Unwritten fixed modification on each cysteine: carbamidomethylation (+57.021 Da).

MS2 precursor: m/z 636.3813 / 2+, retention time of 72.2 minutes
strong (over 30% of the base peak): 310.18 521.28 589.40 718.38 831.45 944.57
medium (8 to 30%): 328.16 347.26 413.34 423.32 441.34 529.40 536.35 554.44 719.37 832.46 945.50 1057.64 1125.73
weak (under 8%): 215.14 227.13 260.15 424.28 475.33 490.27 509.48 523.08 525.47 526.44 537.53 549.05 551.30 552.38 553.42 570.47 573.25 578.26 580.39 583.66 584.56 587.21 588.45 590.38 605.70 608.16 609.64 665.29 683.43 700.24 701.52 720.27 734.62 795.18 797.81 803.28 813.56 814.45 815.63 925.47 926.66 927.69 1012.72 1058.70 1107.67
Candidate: ITILLENQSLK (almost certain)
Chemical formula: C57H102N14O18; Calculated mass: 1270.7497 Da; Mass error: -1.3 ppm; Intensity explained: 77%; From protein: 50S ribosomal protein L6 (rpl6, Q601J9); Neutral mass: 1270.748 Da; Termini: one end was not made by the enzyme; Residues whose order the peaks leave open: I1-T2
Marked peaks:
b2 215.14
y2 260.15
b3-18 310.18
b3 328.16
y3 347.26
a4 413.34
b4-18 423.32
b4 441.34
y4 475.33
a5 526.44
y9^2 529.40
b5-18 536.35
b5-18 M+1 537.53
b5 554.44
y5 589.40
y5 M+1 590.38
b6 683.43
y6 718.38
y6 M+1 719.37
y7-18 813.56
y7-17 814.45
y7-17 M+1 815.63
y7 831.45
y7 M+1 832.46
b8 925.47
y8 944.57
y8 M+1 945.50
b9 1012.72
y9 1057.64
y9 M+1 1058.70
b10-18 1107.67
b10 1125.73

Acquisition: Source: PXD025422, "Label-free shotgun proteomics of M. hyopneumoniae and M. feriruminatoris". Organisms in this study: Mesomycoplasma hyopneumoniae 232 and Mycoplasma feriruminatoris. Conditions of this sample: strain: 232; material: cells; medium: Hayflick medium without glucose with 0.5% sodium pyruvate; time: 48 h growth. The sample was digested using trypsin. The peptide ions were fragmented by CID; the mass spectrometer was LTQ Orbitrap Velos. Fragments were measured at unit resolution, so match them within 0.5 m/z.